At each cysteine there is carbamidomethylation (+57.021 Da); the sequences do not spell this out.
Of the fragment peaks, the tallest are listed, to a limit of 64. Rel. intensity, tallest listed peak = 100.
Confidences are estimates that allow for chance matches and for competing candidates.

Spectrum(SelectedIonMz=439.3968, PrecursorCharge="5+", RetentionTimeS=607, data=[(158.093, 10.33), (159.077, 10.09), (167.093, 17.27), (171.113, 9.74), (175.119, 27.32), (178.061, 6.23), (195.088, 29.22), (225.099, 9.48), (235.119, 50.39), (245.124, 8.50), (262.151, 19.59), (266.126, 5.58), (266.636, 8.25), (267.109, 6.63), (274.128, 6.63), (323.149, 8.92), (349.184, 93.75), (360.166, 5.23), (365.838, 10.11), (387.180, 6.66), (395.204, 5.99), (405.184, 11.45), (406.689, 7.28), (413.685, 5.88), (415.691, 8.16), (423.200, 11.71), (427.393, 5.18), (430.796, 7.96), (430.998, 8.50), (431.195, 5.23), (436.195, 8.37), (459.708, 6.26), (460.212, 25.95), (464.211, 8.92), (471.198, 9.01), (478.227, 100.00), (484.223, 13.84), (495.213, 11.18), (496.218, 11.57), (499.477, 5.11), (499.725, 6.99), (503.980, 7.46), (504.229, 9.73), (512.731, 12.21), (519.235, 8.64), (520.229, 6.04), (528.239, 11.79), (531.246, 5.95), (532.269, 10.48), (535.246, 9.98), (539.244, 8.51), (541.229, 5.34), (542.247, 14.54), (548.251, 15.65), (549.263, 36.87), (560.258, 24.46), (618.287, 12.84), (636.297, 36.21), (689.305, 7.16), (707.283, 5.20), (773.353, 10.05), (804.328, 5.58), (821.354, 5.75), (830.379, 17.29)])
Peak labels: 175.119 y(1), 262.151 y(2), 349.184 y(3), 478.227 y(4), 549.263 y(5), 636.297 y(6), 773.353 y(7), 387.180 y(7)(2+), 830.379 y(8), 415.691 y(8)(2+), 484.223 y(9)(2+), 323.149 y(9)(3+), 512.731 y(10)(2+), 548.251 y(11)(2+), 365.838 y(11)(3+), 235.119 b(2), 423.200 b(4), 560.258 b(5), 413.685 b(7)(2+), 471.198 b(8)(2+), 158.093 y(1)-NH3, 245.124 y(2)-NH3, 460.212 y(4)-H2O, 266.126 y(5)-H2O(2+), 618.287 y(6)-H2O, 406.689 y(8)-H2O(2+), 539.244 y(11)-H2O(2+), 405.184 b(4)-H2O, 542.247 b(5)-H2O, 541.229 b(9)-NH3(2+), 395.204 a(4), 159.077 int SA, 167.093 int GH-CO, 195.088 int GH, 225.099 int SH, 267.109 int HE, 689.305 int PTSHHE
Likeliest peptide: HPTSHHEDR(cit)AGHGHSAESSR (fairly high)
Molecular formula: C87H129N35O33
Bonds covered: 16 of 19
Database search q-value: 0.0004
Protein's organism: Homo sapiens
Measured neutral mass: 2191.948 Da
Order taken from the database: H1-P2, T3-S4, H6-E7

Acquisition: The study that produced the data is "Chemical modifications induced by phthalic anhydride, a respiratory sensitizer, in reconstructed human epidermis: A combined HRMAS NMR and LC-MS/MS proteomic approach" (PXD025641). The sample was obtained from Homo sapiens. Sample details: material: reconstructed human epidermis; treatment: phthalic anhydride (13C). The peptides come from proteins digested with trypsin. The experiment used Q Exactive HF as its mass spectrometer.